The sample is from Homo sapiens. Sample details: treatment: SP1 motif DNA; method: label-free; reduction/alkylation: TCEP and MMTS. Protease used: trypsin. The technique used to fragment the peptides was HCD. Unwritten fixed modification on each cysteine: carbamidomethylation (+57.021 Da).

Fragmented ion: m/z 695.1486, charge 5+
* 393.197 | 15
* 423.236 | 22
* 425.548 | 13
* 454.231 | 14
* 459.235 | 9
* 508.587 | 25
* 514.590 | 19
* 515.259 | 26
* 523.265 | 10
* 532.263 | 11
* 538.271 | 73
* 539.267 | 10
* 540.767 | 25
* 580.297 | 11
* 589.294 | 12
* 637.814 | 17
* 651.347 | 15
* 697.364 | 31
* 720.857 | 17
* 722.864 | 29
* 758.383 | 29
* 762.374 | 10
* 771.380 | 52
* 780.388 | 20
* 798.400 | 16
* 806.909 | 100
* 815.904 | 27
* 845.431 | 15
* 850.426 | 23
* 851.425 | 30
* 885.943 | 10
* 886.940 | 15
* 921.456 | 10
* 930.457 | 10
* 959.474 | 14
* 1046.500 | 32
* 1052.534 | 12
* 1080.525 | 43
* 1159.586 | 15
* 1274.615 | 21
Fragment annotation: 423.236 [y3], 651.347 [y5], 845.431 [y7], 959.474 [y8], 1046.500 [y9], 1159.586 [y10], 580.297 [y10^2+], 722.864 [y13^2+], 758.383 [y14^2+], 806.909 [y15^2+], 850.426 [y16^2+], 885.943 [y17^2+], 921.456 [y18^2+], 515.259 [b4], 459.235 [b8^2+], 1080.525 [b9], 540.767 [b9^2+], 589.294 [b10^2+], 393.197 [b10^3+], 637.814 [b11^2+], 425.548 [b11^3+], 815.904 [b15^2+], 851.425 [b16^2+], 886.940 [b17^2+], 930.457 [b18^2+], 771.380 [y6-NH3], 798.400 [y15-NH3^2+], 720.857 [b13-H2O^2+], 1052.534 [a9], 454.231 [internal PPSTA]
Possible peptides:
* RKDDAPPHYPPPSTAAASPAGLDLSNGHLDTFR 99%
Modified residues: none; Molecular formula: C152H231N45O49; Theoretical neutral mass: 3470.6967 Da; Error: +2.8 ppm; Intensity explained: 75%; Cleavages seen: 17 of 32; From protein: Zinc finger and BTB domain-containing protein 7B (ZBTB7B, O15156); Taxon: Homo sapiens; Observed mass: 3470.707 Da; Order taken from the database: R1-D4, A5-H8, P12-A15, G21-D23, G27-H28, L29-D30, T31-R33